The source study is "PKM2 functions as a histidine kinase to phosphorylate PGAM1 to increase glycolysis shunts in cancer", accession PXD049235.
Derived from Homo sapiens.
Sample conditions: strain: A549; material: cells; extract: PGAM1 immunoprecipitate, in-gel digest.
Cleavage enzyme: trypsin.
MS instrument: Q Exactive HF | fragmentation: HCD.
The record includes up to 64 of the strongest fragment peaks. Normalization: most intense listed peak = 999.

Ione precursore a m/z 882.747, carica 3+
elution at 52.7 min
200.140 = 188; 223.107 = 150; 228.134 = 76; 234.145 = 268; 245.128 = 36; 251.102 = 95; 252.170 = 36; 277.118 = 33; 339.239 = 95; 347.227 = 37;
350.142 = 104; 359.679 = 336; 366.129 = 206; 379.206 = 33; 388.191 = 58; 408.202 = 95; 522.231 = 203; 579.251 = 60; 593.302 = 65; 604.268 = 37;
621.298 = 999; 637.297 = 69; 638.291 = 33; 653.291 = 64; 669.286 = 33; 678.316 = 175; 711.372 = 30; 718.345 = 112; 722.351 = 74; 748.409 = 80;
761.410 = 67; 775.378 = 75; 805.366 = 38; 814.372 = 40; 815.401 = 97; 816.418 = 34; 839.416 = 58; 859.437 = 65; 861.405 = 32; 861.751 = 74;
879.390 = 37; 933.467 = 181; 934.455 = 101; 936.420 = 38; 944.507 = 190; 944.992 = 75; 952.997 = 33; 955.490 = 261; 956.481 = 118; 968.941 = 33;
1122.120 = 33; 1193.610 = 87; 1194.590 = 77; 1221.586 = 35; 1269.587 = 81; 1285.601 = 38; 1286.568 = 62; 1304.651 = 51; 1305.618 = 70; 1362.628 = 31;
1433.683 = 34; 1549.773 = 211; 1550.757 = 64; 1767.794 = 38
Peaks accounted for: 234.145 [y2], 347.227 [y3], 711.372 [y6], 955.490 [y8], 522.231 [b4], 621.298 [b5], 718.345 [b6], 359.679 [b6^2], 815.401 [b7], 408.202 [b7^2], 1285.601 [b11], 604.268 [b5-17], 1221.586 [b11-64], 379.206 [a3], 593.302 [a5], 366.129 [int. SYD], 722.351 [int. PFYSNI]
Interpretation: RSYDVPPPPM(ox)EPDH(cam)PFYSNISK, probability 0.30; RSYDVPPPPM(ox)EPD(cam)HPFYSNISK, probability 0.05
Positional isomers that this scan does not fully resolve.
Precursor neutral mass: 2645.219 Da